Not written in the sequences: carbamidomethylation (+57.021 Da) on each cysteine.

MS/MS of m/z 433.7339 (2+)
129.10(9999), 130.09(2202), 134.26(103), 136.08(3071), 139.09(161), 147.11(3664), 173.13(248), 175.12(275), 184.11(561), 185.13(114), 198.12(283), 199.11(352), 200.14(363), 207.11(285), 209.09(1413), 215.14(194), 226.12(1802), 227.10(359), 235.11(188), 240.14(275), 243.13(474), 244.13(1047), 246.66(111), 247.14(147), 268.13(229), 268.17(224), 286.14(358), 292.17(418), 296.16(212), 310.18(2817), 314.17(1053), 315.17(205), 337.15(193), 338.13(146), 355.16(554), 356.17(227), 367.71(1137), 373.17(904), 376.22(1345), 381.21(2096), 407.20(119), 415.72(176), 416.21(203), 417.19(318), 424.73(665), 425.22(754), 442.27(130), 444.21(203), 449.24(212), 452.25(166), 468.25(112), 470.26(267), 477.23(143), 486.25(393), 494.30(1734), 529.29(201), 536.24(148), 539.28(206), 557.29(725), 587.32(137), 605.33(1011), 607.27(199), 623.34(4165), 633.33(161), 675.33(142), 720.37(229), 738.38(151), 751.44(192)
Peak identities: [(147.11, "y1 +K"), (381.21, "y3 +FS"), (486.25, "b4"), (633.33, "b5 +F"), (129.10, "y1-H2O"), (130.09, "y1-NH3"), (296.16, "y5-H2O++"), (240.14, "b2-H2O"), (468.25, "b4-H2O"), (605.33, "a5"), (424.73, "precursor-H2O++"), (425.22, "precursor-NH3++")]
Best candidate: KEIDFSK
Confidence in the match: 45%
Alternatives: KEDIFSK, probability 25%; DKSFELK, probability 5%; something else, probability 25%

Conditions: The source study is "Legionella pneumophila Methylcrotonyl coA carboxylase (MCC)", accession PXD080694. The study's record names Legionella pneumophila subsp. pneumophila and Legionella pneumophila subsp. pneumophila str. Philadelphia 1. Experimental condition: strain: Philadelphia 1 (ATCC 33152); extract: StrepXT affinity purification, SDS-PAGE gel band. Digestion was done with trypsin. Analysis was carried out on Orbitrap Exploris 240.